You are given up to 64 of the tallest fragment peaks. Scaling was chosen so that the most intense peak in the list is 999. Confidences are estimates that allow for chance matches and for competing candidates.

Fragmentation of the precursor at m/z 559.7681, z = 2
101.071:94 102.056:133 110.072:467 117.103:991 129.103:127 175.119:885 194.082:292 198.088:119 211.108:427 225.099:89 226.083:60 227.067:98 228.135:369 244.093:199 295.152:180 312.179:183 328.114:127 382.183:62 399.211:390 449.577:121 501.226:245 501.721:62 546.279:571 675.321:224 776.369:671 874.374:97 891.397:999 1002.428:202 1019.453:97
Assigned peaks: 175.119 -> y1 | 312.179 -> y2 | 399.211 -> y3 | 546.279 -> y4 | 675.321 -> y5 | 776.369 -> y6 | 891.397 -> y7 | 1019.453 -> y8 | 228.135 -> b2 | 295.152 -> y2-NH3 | 382.183 -> y3-NH3 | 874.374 -> y7-NH3 | 1002.428 -> y8-NH3 | 501.226 -> y8-H2O 2+ | 501.721 -> y8-NH3 2+ | 211.108 -> b2-NH3 | 225.099 -> SH internal | 244.093 -> QD internal | 101.071 -> immonium Q | 102.056 -> immonium E | 110.072 -> immonium H
Assignment: VQDTEFSHR
Confidence in the match: near certain, 99%
Close rivals: -
Mods: none; Molecular formula: C47H71N15O17; Error: +5.7 ppm; Share of listed intensity explained: 77%; Bonds covered: 8 of 8; Protein: Apolipoprotein B (APOB, A0A3Q2HRX3); Location: 1853-1861; Residues the ladder does not order: none

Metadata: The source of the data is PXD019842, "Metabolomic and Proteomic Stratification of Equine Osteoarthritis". The sample was taken from Equus caballus. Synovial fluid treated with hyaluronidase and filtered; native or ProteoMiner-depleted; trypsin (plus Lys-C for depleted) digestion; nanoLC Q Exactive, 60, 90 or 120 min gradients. Sample details: material: synovial fluid; extract: native (no depletion). Proteolytic enzyme: trypsin. The instrument in this experiment was Q Exactive.